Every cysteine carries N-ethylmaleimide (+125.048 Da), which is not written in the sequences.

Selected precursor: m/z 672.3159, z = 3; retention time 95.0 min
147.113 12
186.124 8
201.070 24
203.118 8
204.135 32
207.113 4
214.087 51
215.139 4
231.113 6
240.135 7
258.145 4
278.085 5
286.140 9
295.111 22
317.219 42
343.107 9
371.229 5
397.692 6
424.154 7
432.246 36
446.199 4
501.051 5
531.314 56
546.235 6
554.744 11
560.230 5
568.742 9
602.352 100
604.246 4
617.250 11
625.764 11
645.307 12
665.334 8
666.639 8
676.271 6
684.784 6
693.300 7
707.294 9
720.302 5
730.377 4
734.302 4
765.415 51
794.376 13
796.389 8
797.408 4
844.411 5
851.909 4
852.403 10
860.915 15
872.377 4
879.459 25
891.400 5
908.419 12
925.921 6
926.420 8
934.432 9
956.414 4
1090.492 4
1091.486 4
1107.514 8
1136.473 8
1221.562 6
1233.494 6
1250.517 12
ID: FM[+15.9949]EKLENCNYAVDLGK - 0.99
Calculated mass: 2013.9176 Da
Precursor error: +4.1 ppm
Explained intensity: 77%
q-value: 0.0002
Residues whose order the peaks leave open: K4-L5
Peak labels:
y1: 147.113
y2-H2O: 186.124
y2: 204.135
b2-CH4SO: 231.113
internal EK-H2O: 240.135
internal EK: 258.145
internal AVD: 286.140
b2: 295.111
y3: 317.219
internal NC: 343.107
internal EKL: 371.229
b6++: 397.692
b3: 424.154
y4: 432.246
b7-NH3++: 446.199
y5: 531.314
b8-NH3++: 560.230
b8++: 568.742
y6: 602.352
b9-NH3++: 617.250
b9++: 625.764
b5: 665.334
prec-NH3+++: 666.639
b10++: 707.294
b6-CH4SO: 730.377
b11-NH3++: 734.302
y7: 765.415
b6: 794.376
y13++: 796.389
y14-H2O++: 851.909
y14-NH3++: 852.403
y14++: 860.915
y8: 879.459
b7-NH3: 891.400
b7: 908.419
y15++: 934.432
y9-NH3: 1090.492
y9-NH3 iso1: 1091.486
y9: 1107.514
b8: 1136.473
y10: 1221.562
b9-NH3: 1233.494
b9: 1250.517

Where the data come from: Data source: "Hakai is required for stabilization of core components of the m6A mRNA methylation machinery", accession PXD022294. This sample is of Drosophila melanogaster origin. The protein sample was treated with trypsin for digestion. The instrument was Q Exactive Plus, and the fragmentation method was HCD.